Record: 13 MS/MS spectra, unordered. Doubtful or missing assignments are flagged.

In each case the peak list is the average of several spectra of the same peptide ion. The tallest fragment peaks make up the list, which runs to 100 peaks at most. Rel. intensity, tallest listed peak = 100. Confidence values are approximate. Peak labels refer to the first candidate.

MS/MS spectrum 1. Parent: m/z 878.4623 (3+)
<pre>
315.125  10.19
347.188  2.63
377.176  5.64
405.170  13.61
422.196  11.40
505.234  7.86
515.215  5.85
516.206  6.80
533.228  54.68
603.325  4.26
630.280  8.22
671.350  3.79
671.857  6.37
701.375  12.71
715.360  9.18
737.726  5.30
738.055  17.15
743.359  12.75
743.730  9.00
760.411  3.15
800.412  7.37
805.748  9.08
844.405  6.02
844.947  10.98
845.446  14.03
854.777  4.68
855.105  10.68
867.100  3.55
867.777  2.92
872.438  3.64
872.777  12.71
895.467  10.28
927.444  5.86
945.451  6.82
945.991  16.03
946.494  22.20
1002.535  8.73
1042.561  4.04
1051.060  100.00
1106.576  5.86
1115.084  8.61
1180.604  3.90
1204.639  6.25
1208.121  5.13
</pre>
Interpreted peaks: 347.188: y3, 1204.639: y12, 671.350: y13(2+), 844.947: y16(2+), 895.467: y17(2+), 945.991: y18(2+), 1002.535: y19(2+), 1051.060: y20(2+), 1115.084: y21(2+), 1208.121: y23(2+), 805.748: y23(3+), 854.777: y24(3+), 405.170: b4, 533.228: b5, 630.280: b6, 743.359: b7, 844.405: b8, 945.451: b9, 715.360: b13(2+), 1106.576: y21-NH3(2+), 515.215: b5-H2O, 516.206: b5-NH3, 927.444: b9-H2O, 377.176: a4, 505.234: a5, 872.438: prec-H2O(3+), 872.777: prec-NH3(3+), 315.125: internal-GEQ, 845.446: y16(2+) M+1, 855.105: y24(3+) M+1, 946.494: y18(2+) M+1
Possible identities:
  AFGEQPITTPHIHPATAVTFAVAEK [high, 90%]
Modified residues: none | Share of listed intensity explained: 82%

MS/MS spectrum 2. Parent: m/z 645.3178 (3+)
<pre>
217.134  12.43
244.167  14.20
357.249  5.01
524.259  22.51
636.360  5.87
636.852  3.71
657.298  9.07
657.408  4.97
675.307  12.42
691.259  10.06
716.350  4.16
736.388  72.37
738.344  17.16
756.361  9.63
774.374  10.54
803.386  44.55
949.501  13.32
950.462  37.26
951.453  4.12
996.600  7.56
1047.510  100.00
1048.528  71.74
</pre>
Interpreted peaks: 244.167: y2, 357.249: y3, 716.350: y6, 803.386: y7, 950.462: y8, 1047.510: y9, 524.259: y9(2+), 675.307: b8, 774.374: b9, 657.298: b8-H2O, 756.361: b9-H2O, 691.259: internal-PFSEDD, 951.453: y8 M+1, 1048.528: y9 M+1
Possible identities:
  ATTDASAGVLPFSEDDLPK [high, 90%]
Modified residues: none | Share of listed intensity explained: 72%

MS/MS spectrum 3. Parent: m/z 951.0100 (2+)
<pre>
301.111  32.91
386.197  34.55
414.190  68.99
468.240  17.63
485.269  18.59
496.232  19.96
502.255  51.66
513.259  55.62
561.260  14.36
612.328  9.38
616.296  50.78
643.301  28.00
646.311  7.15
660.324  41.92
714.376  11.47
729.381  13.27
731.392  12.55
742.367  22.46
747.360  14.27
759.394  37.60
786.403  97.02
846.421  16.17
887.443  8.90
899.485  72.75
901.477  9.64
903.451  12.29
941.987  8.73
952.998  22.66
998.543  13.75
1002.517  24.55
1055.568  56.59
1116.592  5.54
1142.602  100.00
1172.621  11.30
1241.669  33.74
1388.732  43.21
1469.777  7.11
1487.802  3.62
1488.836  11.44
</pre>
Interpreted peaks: 502.255: y4, 616.296: y5, 729.381: y6, 786.403: y7, 899.485: y8, 998.543: y9, 1055.568: y10, 1142.602: y11, 1241.669: y12, 1388.732: y13, 1487.802: y14, 301.111: b3, 414.190: b4, 513.259: b5, 660.324: b6, 759.394: b7, 846.421: b8, 903.451: b9, 1002.517: b10, 1172.621: b12, 612.328: y12-H2O(2+), 1469.777: y14-H2O, 496.232: b5-NH3, 643.301: b6-NH3, 742.367: b7-NH3, 386.197: a4, 485.269: a5, 731.392: a7, 941.987: prec-H2O(2+)
Possible identities:
  AN[Deamidated]NLVFVSGVLGLNPETR [low, 50%]
  ANN[Deamidated]LVFVSGVLGLNPETR [low, 50%]

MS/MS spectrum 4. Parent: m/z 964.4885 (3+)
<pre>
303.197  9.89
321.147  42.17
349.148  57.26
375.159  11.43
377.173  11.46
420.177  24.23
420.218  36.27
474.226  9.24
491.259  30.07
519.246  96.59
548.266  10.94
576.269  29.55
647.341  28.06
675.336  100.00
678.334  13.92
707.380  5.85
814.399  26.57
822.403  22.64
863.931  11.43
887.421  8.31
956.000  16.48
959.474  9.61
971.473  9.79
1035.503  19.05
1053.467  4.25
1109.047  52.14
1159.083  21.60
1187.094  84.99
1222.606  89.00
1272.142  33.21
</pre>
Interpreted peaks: 1035.503: y19(2+), 1109.047: y20(2+), 1187.094: y22(2+), 1222.606: y23(2+), 1272.142: y24(2+), 349.148: b4, 519.246: b6, 576.269: b7, 675.336: b8, 822.403: b9, 1053.467: b11, 321.147: a4, 491.259: a6, 647.341: a8, 377.173: internal-GGYV
Possible identities:
  AGGYVAGVFC[Carbamidomethyl]AIVSHPADNLVSFLNNAK [high, 90%]
Modified residues: carbamidomethylation on C10 | Share of listed intensity explained: 76%

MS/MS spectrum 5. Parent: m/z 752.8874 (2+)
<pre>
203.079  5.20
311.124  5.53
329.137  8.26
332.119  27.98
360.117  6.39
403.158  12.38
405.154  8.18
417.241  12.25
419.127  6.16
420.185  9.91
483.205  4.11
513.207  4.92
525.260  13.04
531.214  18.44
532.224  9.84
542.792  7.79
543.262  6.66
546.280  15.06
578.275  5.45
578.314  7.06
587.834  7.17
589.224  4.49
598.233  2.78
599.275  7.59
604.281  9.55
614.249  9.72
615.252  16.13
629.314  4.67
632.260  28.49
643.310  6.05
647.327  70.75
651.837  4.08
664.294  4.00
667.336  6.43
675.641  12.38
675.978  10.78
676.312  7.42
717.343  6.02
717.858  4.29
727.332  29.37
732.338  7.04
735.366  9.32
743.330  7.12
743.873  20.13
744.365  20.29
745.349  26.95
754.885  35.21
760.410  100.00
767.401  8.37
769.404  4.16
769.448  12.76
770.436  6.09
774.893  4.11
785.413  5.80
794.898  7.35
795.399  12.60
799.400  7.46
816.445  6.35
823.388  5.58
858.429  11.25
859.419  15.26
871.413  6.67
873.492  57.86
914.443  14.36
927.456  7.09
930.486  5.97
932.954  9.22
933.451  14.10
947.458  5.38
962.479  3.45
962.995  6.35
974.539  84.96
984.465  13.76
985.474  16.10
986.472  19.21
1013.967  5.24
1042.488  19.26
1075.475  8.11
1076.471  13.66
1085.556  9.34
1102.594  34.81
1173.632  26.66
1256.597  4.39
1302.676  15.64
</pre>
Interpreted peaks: 417.241: y3, 546.280: y4, 647.327: y5, 760.410: y6, 873.492: y7, 974.539: y8, 1102.594: y9, 1173.632: y10, 1302.676: y11, 651.837: y11(2+), 203.079: b2, 332.119: b3, 403.158: b4, 531.214: b5, 632.260: b6, 745.349: b7, 858.429: b8, 629.314: y5-H2O, 1085.556: y9-NH3, 542.792: y9-H2O(2+), 578.314: y10-H2O(2+), 513.207: b5-H2O, 614.249: b6-H2O, 727.332: b7-H2O, 717.343: a7, 743.873: prec-H2O(2+), 744.365: prec-NH3(2+), 329.137: internal-EAQ, 532.224: b5 M+1
Possible identities:
  AMEAQTIITEELR [very high, 99%]
Modified residues: none | Share of listed intensity explained: 58%

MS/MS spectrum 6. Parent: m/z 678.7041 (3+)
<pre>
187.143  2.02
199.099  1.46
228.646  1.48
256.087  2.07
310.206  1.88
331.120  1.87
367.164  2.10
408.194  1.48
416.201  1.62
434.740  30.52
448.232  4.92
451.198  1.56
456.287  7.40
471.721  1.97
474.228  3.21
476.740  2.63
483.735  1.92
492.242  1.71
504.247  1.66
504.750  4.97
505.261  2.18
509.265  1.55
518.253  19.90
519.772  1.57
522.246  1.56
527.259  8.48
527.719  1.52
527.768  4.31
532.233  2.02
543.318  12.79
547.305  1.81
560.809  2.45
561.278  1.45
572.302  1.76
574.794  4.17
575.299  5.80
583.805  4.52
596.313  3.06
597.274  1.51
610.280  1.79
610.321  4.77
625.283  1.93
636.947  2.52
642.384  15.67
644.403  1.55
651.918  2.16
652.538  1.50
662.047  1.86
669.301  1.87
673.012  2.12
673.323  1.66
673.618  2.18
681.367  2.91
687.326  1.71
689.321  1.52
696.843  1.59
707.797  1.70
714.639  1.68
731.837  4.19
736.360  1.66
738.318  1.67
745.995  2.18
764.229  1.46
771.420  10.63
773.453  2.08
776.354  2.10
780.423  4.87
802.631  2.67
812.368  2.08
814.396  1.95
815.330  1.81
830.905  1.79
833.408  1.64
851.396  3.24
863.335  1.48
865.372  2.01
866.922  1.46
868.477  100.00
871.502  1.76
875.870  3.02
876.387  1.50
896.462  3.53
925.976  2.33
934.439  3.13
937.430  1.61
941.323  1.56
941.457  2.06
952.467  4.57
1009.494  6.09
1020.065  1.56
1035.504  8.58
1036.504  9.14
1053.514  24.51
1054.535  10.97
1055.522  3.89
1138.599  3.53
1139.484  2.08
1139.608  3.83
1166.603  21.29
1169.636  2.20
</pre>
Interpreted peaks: 456.287: y4, 228.646: y4(2+), 543.318: y5, 642.384: y6, 771.420: y7, 868.477: y8, 434.740: y8(2+), 1139.608: y11, 610.321: b6, 681.367: b7, 780.423: b8, 448.232: b9(2+), 952.467: b10, 476.740: b10(2+), 1053.514: b11, 527.259: b11(2+), 1166.603: b12, 583.805: b12(2+), 696.843: b14(2+), 1035.504: b11-H2O, 1036.504: b11-NH3, 518.253: b11-H2O(2+), 574.794: b12-H2O(2+), 575.299: b12-NH3(2+), 1138.599: a12, 673.012: prec-NH3(3+), 527.768: b11(2+) M+1, 1054.535: b11 M+1, 1055.522: b11 M+2
Possible identities:
  ALGRPN[Deamidated]AVDGTIPEVSPALR [very high, 99%]
Modified residues: deamidation on N6 | Share of listed intensity explained: 70%

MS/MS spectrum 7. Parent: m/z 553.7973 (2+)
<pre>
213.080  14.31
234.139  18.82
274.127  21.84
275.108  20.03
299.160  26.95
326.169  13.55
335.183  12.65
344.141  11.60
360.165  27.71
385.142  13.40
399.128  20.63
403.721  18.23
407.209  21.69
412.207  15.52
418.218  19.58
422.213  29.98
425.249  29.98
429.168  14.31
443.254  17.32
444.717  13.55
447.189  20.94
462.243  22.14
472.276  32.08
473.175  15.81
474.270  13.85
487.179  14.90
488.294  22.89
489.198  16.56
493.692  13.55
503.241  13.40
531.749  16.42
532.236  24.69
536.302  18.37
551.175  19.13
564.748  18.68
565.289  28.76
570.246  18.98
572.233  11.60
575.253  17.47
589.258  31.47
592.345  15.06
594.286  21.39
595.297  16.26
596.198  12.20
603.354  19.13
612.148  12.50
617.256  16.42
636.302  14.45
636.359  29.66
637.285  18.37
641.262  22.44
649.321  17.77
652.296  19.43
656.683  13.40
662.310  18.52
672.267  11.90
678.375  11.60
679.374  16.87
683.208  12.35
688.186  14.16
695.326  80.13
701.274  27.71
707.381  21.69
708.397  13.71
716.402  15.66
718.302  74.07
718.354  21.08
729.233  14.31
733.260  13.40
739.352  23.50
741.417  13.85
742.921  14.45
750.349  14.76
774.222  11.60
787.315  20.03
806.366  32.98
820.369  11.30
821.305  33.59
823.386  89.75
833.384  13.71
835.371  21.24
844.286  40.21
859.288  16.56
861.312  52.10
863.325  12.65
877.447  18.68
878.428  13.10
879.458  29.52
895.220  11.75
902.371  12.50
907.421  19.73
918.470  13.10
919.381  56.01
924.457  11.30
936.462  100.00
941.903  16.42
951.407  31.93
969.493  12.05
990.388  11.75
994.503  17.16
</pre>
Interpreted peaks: 234.139: y2, 335.183: y3, 422.213: y4, 695.326: y6, 823.386: y7, 412.207: y7(2+), 936.462: y8, 806.366: y7-NH3, 918.470: y8-H2O
Possible identities:
  AVIQC[Carbamidomethyl]ISTSK [very high, 99%]
Modified residues: carbamidomethylation on C5 | Share of listed intensity explained: 18%

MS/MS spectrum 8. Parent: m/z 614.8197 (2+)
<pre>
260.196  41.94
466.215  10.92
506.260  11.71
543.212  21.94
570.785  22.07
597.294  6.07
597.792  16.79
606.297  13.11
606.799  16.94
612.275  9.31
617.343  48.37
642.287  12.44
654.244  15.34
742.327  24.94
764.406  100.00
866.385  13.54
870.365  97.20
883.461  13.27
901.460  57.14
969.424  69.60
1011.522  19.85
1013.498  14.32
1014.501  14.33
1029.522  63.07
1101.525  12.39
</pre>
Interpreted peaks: 260.196: y2, 617.343: y5, 764.406: y6, 901.460: y7, 1029.522: y8, 612.275: b5, 870.365: b7, 969.424: b8, 883.461: y7-H2O, 1011.522: y8-H2O, 506.260: y8-H2O(2+), 570.785: y9-NH3(2+), 606.297: prec-NH3(2+), 543.212: internal-HFEE, 606.799: prec-NH3(2+) M+1
Possible identities:
  AQQHFEEVLK [very high, 99%]
Modified residues: none | Share of listed intensity explained: 81%

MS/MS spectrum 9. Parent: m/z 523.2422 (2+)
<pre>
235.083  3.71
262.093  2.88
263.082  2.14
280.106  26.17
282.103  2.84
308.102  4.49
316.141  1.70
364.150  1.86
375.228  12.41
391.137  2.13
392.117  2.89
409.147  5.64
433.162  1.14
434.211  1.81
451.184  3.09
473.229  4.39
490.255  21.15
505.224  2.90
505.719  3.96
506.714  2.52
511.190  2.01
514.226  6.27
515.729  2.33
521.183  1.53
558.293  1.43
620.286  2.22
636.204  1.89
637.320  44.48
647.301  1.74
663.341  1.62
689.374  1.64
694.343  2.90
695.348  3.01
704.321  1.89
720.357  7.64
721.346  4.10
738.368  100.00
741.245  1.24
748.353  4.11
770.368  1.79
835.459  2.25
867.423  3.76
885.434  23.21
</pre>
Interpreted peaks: 375.228: y3, 490.255: y4, 637.320: y5, 738.368: y6, 885.434: y7, 308.102: b2, 409.147: b3, 473.229: y4-NH3, 720.357: y6-H2O, 721.346: y6-NH3, 867.423: y7-H2O, 434.211: y7-H2O(2+), 391.137: b3-H2O, 280.106: a2, 514.226: prec-H2O(2+), 316.141: internal-DSI, 364.150: internal-TFD
Possible identities:
  C[Carbamidomethyl]FTFDSIR [very high, 99%]
Modified residues: carbamidomethylation on C1 | Share of listed intensity explained: 81%

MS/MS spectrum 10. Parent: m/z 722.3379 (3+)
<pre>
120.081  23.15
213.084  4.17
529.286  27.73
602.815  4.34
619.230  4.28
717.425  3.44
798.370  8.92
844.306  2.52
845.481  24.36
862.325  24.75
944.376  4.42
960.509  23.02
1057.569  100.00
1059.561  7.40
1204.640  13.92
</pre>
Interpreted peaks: 717.425: y6, 845.481: y8, 960.509: y9, 1057.569: y10, 529.286: y10(2+), 1204.640: y11, 602.815: y11(2+), 619.230: b6, 862.325: b8, 844.306: b8-H2O, 944.376: b9-NH3, 120.081: F immonium
Possible identities:
  DQSSNSNEVFPDGAQSELLK [high, 90%]
Modified residues: none | Share of listed intensity explained: 93%

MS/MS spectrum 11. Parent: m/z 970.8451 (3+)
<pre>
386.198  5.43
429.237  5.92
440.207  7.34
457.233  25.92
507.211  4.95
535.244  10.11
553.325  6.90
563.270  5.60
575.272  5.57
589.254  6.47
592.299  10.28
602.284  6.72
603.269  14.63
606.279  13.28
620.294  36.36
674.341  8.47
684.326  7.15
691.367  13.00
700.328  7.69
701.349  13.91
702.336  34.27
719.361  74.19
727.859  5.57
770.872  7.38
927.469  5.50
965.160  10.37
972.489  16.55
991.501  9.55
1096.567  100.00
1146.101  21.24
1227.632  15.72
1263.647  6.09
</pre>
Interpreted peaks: 563.270: y5, 700.328: y6, 770.872: y14(2+), 927.469: y17(2+), 991.501: y19(2+), 1096.567: y21(2+), 1146.101: y22(2+), 386.198: b4, 457.233: b5, 620.294: b6, 719.361: b7, 440.207: b5-NH3, 602.284: b6-H2O, 603.269: b6-NH3, 701.349: b7-H2O, 702.336: b7-NH3, 429.237: a5, 592.299: a6, 691.367: a7, 965.160: prec-NH3(3+), 553.325: internal-PIGATL
Possible identities:
  ALSNAYVPIGATLVSPEISDVIHSQSNK [high, 90%]
Modified residues: none | Share of listed intensity explained: 81%

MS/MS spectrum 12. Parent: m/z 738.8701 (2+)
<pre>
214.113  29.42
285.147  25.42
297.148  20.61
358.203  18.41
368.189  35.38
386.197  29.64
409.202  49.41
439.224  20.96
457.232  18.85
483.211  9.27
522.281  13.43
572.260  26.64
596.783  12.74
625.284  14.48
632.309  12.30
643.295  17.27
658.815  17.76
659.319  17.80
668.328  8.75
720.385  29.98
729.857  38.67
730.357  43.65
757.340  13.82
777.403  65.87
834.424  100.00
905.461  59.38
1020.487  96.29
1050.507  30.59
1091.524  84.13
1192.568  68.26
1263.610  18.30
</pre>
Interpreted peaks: 409.202: y3, 522.281: y4, 720.385: y6, 777.403: y7, 834.424: y8, 905.461: y9, 1020.487: y10, 1091.524: y11, 1192.568: y12, 596.783: y12(2+), 1263.610: y13, 632.309: y13(2+), 214.113: b3, 285.147: b4, 386.197: b5, 457.232: b6, 572.260: b7, 643.295: b8, 757.340: b10, 658.815: y14-H2O(2+), 659.319: y14-NH3(2+), 368.189: b5-H2O, 439.224: b6-H2O, 625.284: b8-H2O, 1050.507: b13-H2O, 358.203: a5, 729.857: prec-H2O(2+), 730.357: prec-NH3(2+)
Possible identities:
  AAAATADAGGPTIFDK [very high, 99%]
Modified residues: none | Share of listed intensity explained: 96%

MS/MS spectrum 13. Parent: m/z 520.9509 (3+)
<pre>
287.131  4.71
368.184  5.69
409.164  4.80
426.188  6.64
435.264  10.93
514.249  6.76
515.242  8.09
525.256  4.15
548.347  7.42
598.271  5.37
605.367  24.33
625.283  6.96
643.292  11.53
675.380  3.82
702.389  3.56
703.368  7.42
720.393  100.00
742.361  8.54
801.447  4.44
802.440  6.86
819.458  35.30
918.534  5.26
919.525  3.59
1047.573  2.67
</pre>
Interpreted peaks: 435.264: y3, 548.347: y4, 605.367: y5, 720.393: y6, 819.458: y7, 918.534: y8, 1047.573: y9, 287.131: b3, 514.249: b6, 643.292: b7, 742.361: b8, 703.368: y6-NH3, 802.440: y7-NH3, 368.184: b4-H2O, 426.188: b5-NH3, 625.283: b7-H2O, 919.525: y8 M+1
Possible identities:
  AQSVGAEVVN[Deamidated]GLFLR [very high, 99%]
Modified residues: deamidation on N10 | Share of listed intensity explained: 88%

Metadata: The sample was obtained from Zea mays. Fragmentation: CID.